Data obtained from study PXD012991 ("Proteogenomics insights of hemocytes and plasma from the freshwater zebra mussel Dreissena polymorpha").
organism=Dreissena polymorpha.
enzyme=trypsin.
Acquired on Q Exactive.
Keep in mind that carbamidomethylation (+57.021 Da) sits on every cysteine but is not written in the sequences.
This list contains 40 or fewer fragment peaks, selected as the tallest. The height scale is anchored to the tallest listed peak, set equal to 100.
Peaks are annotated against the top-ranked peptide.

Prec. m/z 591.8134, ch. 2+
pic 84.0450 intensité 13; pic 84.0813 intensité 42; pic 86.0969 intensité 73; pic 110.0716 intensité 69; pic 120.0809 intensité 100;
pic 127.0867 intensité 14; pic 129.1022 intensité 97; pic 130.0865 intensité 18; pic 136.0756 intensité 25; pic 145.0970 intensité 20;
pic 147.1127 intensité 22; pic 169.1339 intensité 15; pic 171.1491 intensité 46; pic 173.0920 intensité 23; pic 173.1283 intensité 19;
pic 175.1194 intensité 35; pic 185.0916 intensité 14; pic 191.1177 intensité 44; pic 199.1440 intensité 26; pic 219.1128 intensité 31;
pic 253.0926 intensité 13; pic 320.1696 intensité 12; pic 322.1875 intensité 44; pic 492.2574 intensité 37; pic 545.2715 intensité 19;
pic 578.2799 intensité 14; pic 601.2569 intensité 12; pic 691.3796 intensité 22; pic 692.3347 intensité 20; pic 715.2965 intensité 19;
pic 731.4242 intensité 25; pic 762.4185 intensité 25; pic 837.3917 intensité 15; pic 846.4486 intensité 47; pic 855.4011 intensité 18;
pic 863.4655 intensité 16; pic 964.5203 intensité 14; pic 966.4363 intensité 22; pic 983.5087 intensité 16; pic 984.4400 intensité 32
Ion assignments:
84.08,imm. K-NH3
86.10,imm. L/I
120.08,imm. F
129.10,y1-H2O+
130.09,y1-NH3+
147.11,y1+
191.12,a2+
219.11,b2+
545.27,b6-H2O+
691.38,y6+
762.42,y7+
863.47,y8+
964.52,y9+
Top hit: FATTAACTVLK
Confidence: 99%
PTMs: only the fixed ones; Molecular formula: C52H87N13O16S; Calculated mass: 1181.6114 Da; Precursor error: +0.7 ppm; Intensity explained: 44%; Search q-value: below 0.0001; Protein match: T-complex protein 1 subunit theta (DPMN_046421, A0A9D4I0I3); Protein positions: 456-466; Taxon: Dreissena polymorpha; Observed mass: 1181.612 Da